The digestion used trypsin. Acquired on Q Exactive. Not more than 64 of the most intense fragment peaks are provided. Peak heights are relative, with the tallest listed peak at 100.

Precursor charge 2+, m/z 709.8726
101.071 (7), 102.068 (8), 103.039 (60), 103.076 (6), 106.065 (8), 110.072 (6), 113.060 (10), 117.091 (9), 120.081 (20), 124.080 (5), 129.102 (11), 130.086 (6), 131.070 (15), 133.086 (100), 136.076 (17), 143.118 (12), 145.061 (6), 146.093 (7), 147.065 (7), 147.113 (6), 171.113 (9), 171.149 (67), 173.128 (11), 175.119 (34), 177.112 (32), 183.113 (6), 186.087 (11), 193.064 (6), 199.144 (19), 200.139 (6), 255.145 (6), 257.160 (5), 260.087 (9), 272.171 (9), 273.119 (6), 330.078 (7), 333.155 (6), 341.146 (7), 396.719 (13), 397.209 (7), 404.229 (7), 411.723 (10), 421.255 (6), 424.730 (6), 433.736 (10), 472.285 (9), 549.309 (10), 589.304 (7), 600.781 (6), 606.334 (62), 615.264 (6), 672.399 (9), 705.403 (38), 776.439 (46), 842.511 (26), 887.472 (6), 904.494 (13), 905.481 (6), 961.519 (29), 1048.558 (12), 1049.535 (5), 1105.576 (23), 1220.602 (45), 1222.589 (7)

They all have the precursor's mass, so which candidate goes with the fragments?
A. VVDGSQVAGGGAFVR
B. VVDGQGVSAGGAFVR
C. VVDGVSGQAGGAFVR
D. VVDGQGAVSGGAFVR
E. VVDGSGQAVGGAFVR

The peptide is VVDGSGQAVGGAFVR (E). For the b and y ions, the match counts are 9 for A, 8 for B, 8 for C, 9 for D and 12 for E.

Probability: 99%
Fragment matches:
  101.071 Imm-Q
  120.081 Imm-F
  143.118 int. AV-CO
  145.061 int. GS
  171.113 int. AV
  171.149 a2
  175.119 y1
  186.087 int. GQ
  199.144 b2
  257.160 y2-NH3
  260.087 int. DGS
  273.119 int. SGQ
  333.155 int. GGAF
  404.229 y3-NH3
  421.255 y3
  549.309 y5
  589.304 y6-NH3
  606.334 y6
  705.403 y7
  776.439 y8
  887.472 y9-NH3
  904.494 y9
  961.519 y10
  1048.558 y11
  1105.576 y12
  1220.602 y13